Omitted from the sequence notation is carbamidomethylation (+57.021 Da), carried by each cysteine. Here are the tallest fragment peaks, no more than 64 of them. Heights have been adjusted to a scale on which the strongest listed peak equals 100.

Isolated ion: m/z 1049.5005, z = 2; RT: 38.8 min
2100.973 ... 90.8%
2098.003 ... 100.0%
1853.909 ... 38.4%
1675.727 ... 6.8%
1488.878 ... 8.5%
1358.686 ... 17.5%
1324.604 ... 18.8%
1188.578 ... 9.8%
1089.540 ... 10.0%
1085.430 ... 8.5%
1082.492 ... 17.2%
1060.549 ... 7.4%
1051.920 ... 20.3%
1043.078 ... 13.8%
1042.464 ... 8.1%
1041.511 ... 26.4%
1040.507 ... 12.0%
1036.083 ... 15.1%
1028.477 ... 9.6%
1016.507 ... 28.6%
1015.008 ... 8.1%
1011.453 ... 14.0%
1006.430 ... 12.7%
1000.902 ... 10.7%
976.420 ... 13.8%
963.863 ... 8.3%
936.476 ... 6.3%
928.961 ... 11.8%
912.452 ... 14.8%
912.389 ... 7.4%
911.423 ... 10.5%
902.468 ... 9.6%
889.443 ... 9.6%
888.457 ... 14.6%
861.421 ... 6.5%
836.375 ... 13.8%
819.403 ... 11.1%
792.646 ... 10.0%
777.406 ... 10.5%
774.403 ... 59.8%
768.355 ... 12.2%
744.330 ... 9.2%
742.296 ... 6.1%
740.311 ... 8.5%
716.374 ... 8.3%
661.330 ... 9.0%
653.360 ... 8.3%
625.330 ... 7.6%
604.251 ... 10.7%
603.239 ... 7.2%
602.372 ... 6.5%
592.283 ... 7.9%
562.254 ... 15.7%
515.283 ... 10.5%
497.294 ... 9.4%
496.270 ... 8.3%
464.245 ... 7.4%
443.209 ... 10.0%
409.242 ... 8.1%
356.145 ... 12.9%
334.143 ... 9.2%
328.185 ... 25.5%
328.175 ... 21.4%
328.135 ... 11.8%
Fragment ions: [(774.40, "b7"), (1853.91, "b17"), (1016.51, "b9"), (328.19, "b3"), (1324.60, "y12"), (1358.69, "b13"), (1082.49, "y10"), (888.46, "b8"), (1011.45, "y9"), (836.38, "y15++"), (1040.51, "parent-H2O++"), (819.40, "b15-H2O++"), (443.21, "y4"), (1188.58, "b11"), (334.14, "int(VSM[Oxidation])"), (661.33, "b6"), (740.31, "y6"), (496.27, "b5-H2O"), (409.24, "b4-H2O"), (603.24, "y5")]
Candidate: DLVVSM[Oxidation]LNQATGLHCPTPE 0.99
PTMs: oxidation on M6
Calculated mass: 2096.9871 Da
Bonds covered: 12 of 18
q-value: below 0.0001
Protein match: Aminotransferase (CCNA_01603, A0A0H3C8I0)
Residues: 303-321
Taxon: Caulobacter vibrioides
Observed mass: 2096.986 Da
Specificity: one end was not made by the enzyme
Residues whose order the peaks leave open: D1-V3, S5-M6, G12-L13, P16-T17, P18-E19

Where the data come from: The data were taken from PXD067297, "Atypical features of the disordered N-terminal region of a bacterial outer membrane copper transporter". Organism of origin: Caulobacter vibrioides NA1000. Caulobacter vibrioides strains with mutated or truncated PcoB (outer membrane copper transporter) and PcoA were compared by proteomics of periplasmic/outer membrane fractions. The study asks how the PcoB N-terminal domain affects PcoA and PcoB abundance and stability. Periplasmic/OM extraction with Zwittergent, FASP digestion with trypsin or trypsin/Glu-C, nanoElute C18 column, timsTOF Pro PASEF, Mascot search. Experimental condition: strain: NA1000; medium: PYE. Digestion enzyme: trypsin. Mass spectrometer: timsTOF Pro.